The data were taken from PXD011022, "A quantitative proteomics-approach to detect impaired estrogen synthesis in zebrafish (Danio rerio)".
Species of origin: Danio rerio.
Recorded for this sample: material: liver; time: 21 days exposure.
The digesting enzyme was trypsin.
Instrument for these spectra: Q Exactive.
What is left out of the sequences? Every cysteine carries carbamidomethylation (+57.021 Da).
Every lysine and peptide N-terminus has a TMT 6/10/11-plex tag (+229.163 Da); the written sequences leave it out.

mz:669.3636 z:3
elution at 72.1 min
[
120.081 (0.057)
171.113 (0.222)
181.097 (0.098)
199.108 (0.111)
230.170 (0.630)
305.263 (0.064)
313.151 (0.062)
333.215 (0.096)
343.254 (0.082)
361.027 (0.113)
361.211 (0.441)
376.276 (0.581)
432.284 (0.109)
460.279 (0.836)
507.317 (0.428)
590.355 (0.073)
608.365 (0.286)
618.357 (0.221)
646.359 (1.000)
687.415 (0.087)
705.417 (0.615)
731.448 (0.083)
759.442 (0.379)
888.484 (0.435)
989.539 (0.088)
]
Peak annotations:
- 171.113: TP-CO internal
- 181.097: TP-H2O internal
- 199.108: TP internal
- 230.170: intact tag
- 313.151: PTN internal
- 333.215: a1
- 361.211: b1
- 376.276: y1
- 432.284: a2
- 460.279: b2
- 507.317: y2
- 590.355: y3-H2O
- 608.365: y3
- 646.359: b3
- 705.417: y4
- 731.448: a4
- 759.442: b4
- 888.484: b5
- 989.539: b6
Best candidate: MVWIETPTNPTMK
Match confidence: confident
PTMs: only the fixed ones
Chemical formula: C85[13C]8H150N18[15N]2O24S2
Calculated mass: 2005.0782 Da
Precursor mass error: -4.6 ppm
Matched intensity: 91%
Backbone bonds with an ion: 10 of 12
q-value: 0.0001
Protein match: Cystathionine gamma-lyase (cth, F1QPF7)
Taxon: Danio rerio
Order not fixed by the main ion series: P7-N9